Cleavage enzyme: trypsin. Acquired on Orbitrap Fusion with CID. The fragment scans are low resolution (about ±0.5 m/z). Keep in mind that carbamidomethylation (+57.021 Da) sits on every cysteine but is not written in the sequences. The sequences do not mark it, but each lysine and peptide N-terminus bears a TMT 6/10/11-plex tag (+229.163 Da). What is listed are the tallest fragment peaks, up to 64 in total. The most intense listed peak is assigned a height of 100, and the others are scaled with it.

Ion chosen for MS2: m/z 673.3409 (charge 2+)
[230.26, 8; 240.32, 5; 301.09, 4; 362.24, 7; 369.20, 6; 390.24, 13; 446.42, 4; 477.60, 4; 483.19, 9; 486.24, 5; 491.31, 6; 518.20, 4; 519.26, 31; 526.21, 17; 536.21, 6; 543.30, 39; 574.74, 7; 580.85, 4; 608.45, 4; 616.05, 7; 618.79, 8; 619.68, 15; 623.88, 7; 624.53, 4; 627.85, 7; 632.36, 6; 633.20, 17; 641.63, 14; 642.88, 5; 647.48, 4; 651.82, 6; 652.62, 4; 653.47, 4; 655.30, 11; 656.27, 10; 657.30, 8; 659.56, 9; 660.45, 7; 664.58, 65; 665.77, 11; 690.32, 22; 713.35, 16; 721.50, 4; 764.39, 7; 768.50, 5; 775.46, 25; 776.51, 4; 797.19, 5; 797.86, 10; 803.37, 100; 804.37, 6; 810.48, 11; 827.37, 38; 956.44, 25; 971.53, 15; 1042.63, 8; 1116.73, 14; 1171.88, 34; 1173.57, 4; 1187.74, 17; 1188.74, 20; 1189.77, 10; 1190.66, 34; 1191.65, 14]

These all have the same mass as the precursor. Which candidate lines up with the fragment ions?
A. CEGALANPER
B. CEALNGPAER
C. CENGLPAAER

C (CENGLPAAER). Matched b and y ions stand at 7 for A, 8 for B and 14 for C.

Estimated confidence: 0.99
Peak identities: 543.30 is y5 | 713.35 is y7 | 827.37 is y8 | 956.44 is y9 | 390.24 is b1 | 519.26 is b2 | 633.20 is b3 | 690.32 is b4 | 803.37 is b5 | 971.53 is b7 | 1042.63 is b8 | 526.21 is y5-17 | 810.48 is y8-17 | 362.24 is a1 | 491.31 is a2 | 664.58 is precursor-18(2+) | 804.37 is b5 M+1